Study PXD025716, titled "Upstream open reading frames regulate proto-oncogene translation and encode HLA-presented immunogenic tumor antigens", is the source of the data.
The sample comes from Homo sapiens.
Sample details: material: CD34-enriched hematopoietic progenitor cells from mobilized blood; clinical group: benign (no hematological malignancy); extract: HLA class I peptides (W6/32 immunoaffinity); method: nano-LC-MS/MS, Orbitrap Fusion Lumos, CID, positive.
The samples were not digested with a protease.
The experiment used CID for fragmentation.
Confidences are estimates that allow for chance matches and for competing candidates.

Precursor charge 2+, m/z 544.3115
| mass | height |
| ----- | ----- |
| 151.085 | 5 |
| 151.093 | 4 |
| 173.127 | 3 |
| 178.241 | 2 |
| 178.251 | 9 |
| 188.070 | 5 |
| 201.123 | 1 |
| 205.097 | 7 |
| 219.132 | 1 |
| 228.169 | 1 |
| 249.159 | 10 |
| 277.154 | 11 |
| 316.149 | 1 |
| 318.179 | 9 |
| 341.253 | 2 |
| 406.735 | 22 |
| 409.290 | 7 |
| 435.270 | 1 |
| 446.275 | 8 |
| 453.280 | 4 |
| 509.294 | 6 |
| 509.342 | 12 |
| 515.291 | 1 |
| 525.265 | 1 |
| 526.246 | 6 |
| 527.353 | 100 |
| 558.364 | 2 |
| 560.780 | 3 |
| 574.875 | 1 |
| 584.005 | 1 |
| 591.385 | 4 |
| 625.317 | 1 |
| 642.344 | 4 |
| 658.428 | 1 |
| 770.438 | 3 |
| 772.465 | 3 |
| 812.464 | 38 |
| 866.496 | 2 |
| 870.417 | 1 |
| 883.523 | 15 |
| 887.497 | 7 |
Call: SLDNIVKLW (near certain)
Modifications: none
Chemical formula: C51H82N12O14
Precursor mass error: +1.0 ppm
Protein match: Ribosome biogenesis protein WDR12 (WDR12, Q9GZL7)
Organism: Homo sapiens
Measured neutral mass: 1086.608 Da
Order not fixed by the main ion series: S1-L2, I5-V6
Marked peaks: {"173.127": "a2+", "201.123": "b2+", "205.097": "y1+", "316.149": "b3+", "318.179": "y2+", "341.253": "int. IVK", "446.275": "y3+", "525.265": "b5-H2O+", "526.246": "b5-NH3+", "625.317": "b6-NH3+", "642.344": "b6+", "658.428": "y5+", "770.438": "b7+", "772.465": "y6+", "866.496": "b8-NH3+", "883.523": "b8+", "887.497": "y7+"}